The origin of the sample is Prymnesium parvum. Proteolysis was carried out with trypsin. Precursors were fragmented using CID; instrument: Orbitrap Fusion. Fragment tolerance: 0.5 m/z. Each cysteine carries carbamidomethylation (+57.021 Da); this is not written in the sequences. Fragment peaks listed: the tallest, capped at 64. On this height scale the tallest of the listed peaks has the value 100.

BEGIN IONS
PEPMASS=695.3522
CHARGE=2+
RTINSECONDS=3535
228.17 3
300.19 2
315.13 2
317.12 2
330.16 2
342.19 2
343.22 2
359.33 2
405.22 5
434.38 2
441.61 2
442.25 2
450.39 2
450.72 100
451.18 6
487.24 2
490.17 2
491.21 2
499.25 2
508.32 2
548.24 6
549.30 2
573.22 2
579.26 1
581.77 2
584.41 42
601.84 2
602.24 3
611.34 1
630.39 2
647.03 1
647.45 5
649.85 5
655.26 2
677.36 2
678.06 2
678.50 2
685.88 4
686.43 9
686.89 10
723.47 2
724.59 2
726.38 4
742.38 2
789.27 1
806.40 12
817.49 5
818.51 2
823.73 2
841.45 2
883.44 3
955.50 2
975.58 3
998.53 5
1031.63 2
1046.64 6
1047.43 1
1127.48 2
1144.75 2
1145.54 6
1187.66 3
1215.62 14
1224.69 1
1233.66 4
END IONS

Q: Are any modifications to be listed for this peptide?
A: None.

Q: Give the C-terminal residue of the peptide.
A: The residue is arginine (R).

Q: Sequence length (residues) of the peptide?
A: 12 residues.

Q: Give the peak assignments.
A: 450.72 [y8(2+)], 508.32 [y9(2+)], 581.77 [y10(2+)], 584.41 [y6], 686.43 [p-18(2+)], 723.47 [y7-17], 806.40 [b6], 883.44 [y8-17], 998.53 [y9-17], 1145.54 [y10-17], 1187.66 [a11], 1215.62 [b11]

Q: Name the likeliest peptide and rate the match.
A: LNFDCRPGALAR
Probability: 0.99
Also possible: -

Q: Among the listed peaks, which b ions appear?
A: b6 and b11.

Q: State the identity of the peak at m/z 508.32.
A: m/z 508.32 represents y9(2+), namely the last 9 residues (DCRPGALAR), charge 2+.

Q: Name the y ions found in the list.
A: y6, y8, y9 and y10.